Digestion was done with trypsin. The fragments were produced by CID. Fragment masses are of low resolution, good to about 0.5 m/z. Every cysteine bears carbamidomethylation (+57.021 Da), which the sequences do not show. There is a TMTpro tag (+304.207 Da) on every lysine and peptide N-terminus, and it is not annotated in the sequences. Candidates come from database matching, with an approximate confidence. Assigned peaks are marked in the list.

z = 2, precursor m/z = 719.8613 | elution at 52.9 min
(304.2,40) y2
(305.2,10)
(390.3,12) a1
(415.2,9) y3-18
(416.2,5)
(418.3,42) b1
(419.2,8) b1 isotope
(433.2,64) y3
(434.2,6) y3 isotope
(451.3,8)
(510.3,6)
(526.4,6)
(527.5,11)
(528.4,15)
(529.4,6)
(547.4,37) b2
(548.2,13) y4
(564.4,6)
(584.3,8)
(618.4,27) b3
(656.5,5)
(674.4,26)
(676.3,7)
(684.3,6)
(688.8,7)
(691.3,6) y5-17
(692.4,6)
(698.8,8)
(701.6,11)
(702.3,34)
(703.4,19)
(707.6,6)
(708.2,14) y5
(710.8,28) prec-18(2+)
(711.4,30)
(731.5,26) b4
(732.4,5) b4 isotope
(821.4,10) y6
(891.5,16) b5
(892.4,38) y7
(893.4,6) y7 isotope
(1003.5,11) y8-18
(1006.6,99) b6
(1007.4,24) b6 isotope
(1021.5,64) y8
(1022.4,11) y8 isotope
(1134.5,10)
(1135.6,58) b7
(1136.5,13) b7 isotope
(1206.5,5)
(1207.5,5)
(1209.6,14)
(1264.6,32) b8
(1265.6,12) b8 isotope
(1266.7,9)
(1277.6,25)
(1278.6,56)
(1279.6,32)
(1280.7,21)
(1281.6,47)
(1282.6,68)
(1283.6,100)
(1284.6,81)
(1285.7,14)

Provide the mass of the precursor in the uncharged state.
The calculation (m/z − 1.00728) × 2 returns 1437.708 Da.

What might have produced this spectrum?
{"IEALCDEER": "99%"}

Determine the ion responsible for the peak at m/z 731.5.
Ion b4 is the peak at m/z 731.5: the first 4 residues (IEAL), charge 1+.

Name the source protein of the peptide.
Splicing factor, suppressor of white-apricot homolog (SFSWAP, Q12872), residues 106 to 114.

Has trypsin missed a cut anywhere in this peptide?
No missed cleavages.